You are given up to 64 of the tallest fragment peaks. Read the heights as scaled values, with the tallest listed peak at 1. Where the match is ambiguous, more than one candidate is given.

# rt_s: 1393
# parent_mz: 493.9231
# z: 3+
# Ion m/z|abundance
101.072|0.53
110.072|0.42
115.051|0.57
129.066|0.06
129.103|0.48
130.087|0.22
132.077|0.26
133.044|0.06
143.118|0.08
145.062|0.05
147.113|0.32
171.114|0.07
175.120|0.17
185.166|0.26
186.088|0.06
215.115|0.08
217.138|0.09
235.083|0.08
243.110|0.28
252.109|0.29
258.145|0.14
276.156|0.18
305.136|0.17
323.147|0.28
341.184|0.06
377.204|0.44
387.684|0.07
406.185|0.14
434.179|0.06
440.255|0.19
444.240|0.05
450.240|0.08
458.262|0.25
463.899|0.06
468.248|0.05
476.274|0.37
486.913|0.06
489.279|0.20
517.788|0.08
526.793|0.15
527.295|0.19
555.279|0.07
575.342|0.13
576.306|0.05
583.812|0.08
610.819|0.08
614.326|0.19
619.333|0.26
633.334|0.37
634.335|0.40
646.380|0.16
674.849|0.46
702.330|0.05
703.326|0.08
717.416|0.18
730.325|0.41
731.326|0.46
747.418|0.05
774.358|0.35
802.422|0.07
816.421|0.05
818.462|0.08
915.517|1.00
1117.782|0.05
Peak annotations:
147.113: y1
276.156: y2
377.204: y3
476.274: y4
575.342: y5
646.380: y6
717.416: y7
818.462: y8
915.517: y9
458.262: y9²⁺
526.793: y10²⁺
583.812: y11²⁺
619.333: y12²⁺
115.051: b2
243.110: b3
129.103: y1-H2O
130.087: y1-NH3
258.145: y2-H2O
517.788: y10-H2O²⁺
610.819: y12-NH3²⁺
674.849: y13-NH3²⁺
215.115: a3
143.118: internal-AV-CO
171.114: internal-AV
186.088: internal-GQ
252.109: internal-NH
323.147: internal-ANH
341.184: internal-PTAA
440.255: internal-PTAAV
101.072: imm Q
110.072: imm H
527.295: y10²⁺ M+1
Interpretation: GGQANHPTAAVVTEK
Reliability: near certain
Elemental formula: C62H102N20O22
Calculated mass: 1478.7478 Da
Precursor mass error: -0.2 ppm
Bonds covered: 13 of 14
Source protein: Signal transducer and activator of transcription 3 (STAT3, P40763)
Protein's organism: Homo sapiens
Measured neutral mass: 1478.747 Da
Stretches of unproven order: none

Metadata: Sample from Homo sapiens. Experimental condition: material: bladder tissue; method: LC-MS/MS, Q Exactive HF. Dissociation method: HCD.